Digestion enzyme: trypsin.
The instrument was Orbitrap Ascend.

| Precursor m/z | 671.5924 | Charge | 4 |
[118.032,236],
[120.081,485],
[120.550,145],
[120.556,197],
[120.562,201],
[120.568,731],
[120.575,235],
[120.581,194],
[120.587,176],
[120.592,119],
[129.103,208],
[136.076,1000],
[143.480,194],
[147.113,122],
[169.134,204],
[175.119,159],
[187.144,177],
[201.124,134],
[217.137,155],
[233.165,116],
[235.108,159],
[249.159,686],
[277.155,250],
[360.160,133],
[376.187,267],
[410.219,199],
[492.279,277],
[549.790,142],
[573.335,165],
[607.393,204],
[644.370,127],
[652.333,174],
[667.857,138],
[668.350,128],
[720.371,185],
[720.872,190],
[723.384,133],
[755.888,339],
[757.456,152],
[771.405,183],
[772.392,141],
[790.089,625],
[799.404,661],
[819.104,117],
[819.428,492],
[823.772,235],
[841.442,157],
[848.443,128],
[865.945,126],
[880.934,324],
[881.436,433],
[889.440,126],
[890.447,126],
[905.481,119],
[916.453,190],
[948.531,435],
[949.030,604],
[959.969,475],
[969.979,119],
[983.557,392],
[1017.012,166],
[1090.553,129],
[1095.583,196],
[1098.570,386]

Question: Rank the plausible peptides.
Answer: LYLDFLSAYSAVNQGHC(cam)HPHIIK
Posterior probability: 99%

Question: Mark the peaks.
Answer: imm F (120.081); y1-H2O (129.103); imm Y (136.076); y1 (147.113); y3++ (187.144); a2 (249.159); b2 (277.155); int LDF (376.187); y9++ (549.790); y5 (607.393); b5 (652.333); y12++ (720.371); y12++ isotope (720.872); y13++ (755.888); y14++ (799.404); y15++ (880.934); b16-H2O++ (881.436); b16++ (890.447); b8-H2O (905.481); y16++ (916.453); y17++ (959.969); y9 (1098.570)